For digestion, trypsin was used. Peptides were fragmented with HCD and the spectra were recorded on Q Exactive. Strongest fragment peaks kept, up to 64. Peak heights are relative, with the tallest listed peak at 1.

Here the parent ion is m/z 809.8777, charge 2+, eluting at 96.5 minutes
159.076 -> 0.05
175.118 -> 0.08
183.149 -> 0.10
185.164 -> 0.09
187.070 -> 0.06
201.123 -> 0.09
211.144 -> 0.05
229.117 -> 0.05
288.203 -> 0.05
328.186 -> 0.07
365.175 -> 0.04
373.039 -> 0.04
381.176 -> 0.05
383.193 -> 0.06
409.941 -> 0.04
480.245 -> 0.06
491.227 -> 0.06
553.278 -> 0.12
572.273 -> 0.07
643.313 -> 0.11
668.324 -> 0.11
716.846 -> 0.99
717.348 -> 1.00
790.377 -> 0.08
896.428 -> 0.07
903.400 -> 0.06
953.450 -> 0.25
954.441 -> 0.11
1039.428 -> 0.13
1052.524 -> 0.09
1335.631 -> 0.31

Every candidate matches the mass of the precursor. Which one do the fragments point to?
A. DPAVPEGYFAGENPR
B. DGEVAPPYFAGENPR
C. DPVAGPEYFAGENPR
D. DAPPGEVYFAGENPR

The answer is DAPPGEVYFAGENPR, option D.

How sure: confident, 99%
Fragment matches: 159.076 (a2+) | 175.118 (y1+) | 187.070 (b2+) | 201.123 (internal EV-CO) | 229.117 (internal EV) | 381.176 (b4+) | 383.193 (internal PGEV) | 480.245 (internal PPGEV) | 572.273 (y5+) | 643.313 (y6+) | 668.324 (y12++) | 716.846 (y13++) | 717.348 (y13++ isotope) | 790.377 (y7+) | 953.450 (y8+) | 1052.524 (y9+) | 1335.631 (y12+)